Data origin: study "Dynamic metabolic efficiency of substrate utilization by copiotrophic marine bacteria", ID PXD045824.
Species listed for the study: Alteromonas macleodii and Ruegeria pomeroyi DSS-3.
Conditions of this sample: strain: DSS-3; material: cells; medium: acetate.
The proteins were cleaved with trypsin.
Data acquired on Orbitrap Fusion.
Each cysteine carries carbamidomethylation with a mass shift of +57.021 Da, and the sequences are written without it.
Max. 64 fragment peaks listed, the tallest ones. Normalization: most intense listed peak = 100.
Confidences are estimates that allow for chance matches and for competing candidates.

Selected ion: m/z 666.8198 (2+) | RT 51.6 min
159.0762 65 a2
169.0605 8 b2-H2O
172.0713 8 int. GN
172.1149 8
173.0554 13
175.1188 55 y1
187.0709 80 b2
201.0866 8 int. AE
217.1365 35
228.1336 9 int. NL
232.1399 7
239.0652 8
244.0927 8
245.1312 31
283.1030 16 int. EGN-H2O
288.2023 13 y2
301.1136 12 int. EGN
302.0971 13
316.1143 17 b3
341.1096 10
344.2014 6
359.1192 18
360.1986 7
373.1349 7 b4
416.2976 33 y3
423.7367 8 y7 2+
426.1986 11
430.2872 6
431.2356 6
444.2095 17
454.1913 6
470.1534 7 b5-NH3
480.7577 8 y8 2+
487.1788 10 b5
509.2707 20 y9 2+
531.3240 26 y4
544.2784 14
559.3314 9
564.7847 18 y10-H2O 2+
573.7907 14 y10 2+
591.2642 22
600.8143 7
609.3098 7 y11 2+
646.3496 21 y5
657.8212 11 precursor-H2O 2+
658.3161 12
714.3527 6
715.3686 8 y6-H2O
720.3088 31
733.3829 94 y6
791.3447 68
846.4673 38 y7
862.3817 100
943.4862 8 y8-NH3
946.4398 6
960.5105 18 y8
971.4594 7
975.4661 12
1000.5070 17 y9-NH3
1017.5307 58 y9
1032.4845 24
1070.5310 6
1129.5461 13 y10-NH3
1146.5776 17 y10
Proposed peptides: {"DAEGNLSDDKLR": "99%"}
Molecular formula: C53H89N17O23
Precursor error: -5.0 ppm
Intensity explained: 58%
Cleavages seen: 11 of 11
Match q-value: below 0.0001
Protein: Glutamate synthase family protein (SPO3272, Q5LND9)
Protein positions: 216-227
Species: Ruegeria pomeroyi
Probably mixed in: DGEGLAAECAQGR/2 at m/z 667.29, with b2 173.0554, y2 232.1399, b3 302.0971, b4 359.1192, y3 360.1986, y4 431.2356, y5 591.2642, y6 720.3088, y7 791.3447, y8 862.3817, y9 975.4661, y10 1032.4845